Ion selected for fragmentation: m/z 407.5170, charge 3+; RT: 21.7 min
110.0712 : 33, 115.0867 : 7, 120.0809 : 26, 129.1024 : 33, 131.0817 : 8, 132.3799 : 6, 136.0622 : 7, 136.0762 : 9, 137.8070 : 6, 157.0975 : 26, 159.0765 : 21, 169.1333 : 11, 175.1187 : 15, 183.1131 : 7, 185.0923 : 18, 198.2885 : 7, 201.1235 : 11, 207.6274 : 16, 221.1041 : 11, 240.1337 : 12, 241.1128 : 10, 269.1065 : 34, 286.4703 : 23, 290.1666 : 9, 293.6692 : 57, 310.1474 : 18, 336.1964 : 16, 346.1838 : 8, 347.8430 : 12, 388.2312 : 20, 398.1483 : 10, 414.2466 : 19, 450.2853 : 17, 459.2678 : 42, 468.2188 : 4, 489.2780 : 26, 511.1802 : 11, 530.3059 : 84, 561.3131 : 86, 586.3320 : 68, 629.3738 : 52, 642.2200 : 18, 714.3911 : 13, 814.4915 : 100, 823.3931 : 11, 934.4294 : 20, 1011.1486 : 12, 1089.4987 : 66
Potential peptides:
1. MHEEDEKRF | confident
PTMs: none
Calculated mass: 1219.5292 Da
Matched intensity: 32%
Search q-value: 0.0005
Order not fixed by the main ion series: E4-D5, K7-F9
Identified fragments:
110.0712 : 33 imm(H), 115.0867 : 7 ?, 120.0809 : 26 imm(F), 129.1024 : 33 ?, 131.0817 : 8 ?, 132.3799 : 6 ?, 136.0622 : 7 ?, 136.0762 : 9 ?, 137.8070 : 6 ?, 157.0975 : 26 ?, 159.0765 : 21 ?, 169.1333 : 11 ?, 175.1187 : 15 ?, 183.1131 : 7 ?, 185.0923 : 18 ?, 198.2885 : 7 ?, 201.1235 : 11 ?, 207.6274 : 16 ?, 221.1041 : 11 ?, 240.1337 : 12 ?, 241.1128 : 10 a2, 269.1065 : 34 b2, 286.4703 : 23 ?, 290.1666 : 9 y4^2, 293.6692 : 57 ?, 310.1474 : 18 ?, 336.1964 : 16 ?, 346.1838 : 8 ?, 347.8430 : 12 ?, 388.2312 : 20 ?, 398.1483 : 10 b3, 414.2466 : 19 int. EKR, 450.2853 : 17 y3, 459.2678 : 42 ?, 468.2188 : 4 ?, 489.2780 : 26 ?, 511.1802 : 11 int. HEED, 530.3059 : 84 ?, 561.3131 : 86 y4-18, 586.3320 : 68 ?, 629.3738 : 52 ?, 642.2200 : 18 b5, 714.3911 : 13 ?, 814.4915 : 100 ?, 823.3931 : 11 y6, 934.4294 : 20 y7-18, 1011.1486 : 12 ?, 1089.4987 : 66 y8

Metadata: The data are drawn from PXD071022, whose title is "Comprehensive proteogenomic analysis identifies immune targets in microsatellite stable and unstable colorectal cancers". Sampled organism(s): Homo sapiens. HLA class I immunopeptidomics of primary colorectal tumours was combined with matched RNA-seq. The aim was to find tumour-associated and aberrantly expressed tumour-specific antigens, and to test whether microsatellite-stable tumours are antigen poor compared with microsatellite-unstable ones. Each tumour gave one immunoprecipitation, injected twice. Recorded for this sample: material: primary tumor tissue (colon); clinical group: colorectal adenocarcinoma; extract: HLA class I peptides (W6/32 immunoprecipitation). The analysis was done without digesting the sample with a protease. Instrument of acquisition: Orbitrap Ascend.